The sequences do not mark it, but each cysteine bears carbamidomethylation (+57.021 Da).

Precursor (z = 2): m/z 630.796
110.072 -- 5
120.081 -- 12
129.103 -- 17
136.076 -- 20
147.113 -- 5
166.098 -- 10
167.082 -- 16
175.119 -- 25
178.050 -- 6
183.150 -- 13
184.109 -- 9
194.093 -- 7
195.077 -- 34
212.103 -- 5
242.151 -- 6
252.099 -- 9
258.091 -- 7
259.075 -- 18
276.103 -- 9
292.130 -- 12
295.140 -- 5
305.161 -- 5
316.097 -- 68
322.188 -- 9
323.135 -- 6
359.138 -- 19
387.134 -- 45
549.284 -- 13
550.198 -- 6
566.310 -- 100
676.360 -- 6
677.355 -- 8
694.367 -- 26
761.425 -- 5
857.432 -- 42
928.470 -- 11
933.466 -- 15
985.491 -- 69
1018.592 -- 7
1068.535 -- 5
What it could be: {"QM[+15.9949]GAYQPFFR": 0.99}
PTMs: oxidation on M2
Formula: C58H81N15O15S
Monoisotopic mass: 1259.5757 Da
Bonds covered: 7 of 9
Species: Homo sapiens
Fragment matches: y4+ (566.31), y8+ (985.49), b3-NH3+ (316.10), b4-NH3+ (387.13), y6+ (857.43), y5+ (694.37), y1+ (175.12), imm. Y (136.08), b2-NH3+ (259.08), y4-NH3+ (549.28), imm. F (120.08), int(YQ) (292.13), y7+ (928.47), y2+ (322.19), b2+ (276.10), b2-H2O+ (258.09), b5-NH3+ (550.20), b2-CH4SO+ (212.10), y2-NH3+ (305.16), y9-CH4SO+ (1068.54)

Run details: The biological source of the sample is Homo sapiens. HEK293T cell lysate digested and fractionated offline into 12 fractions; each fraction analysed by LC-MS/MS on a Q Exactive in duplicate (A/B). The sample: strain: HEK293T; material: cells; method: Q Exactive, data-dependent MS/MS. Peptides were fragmented with HCD.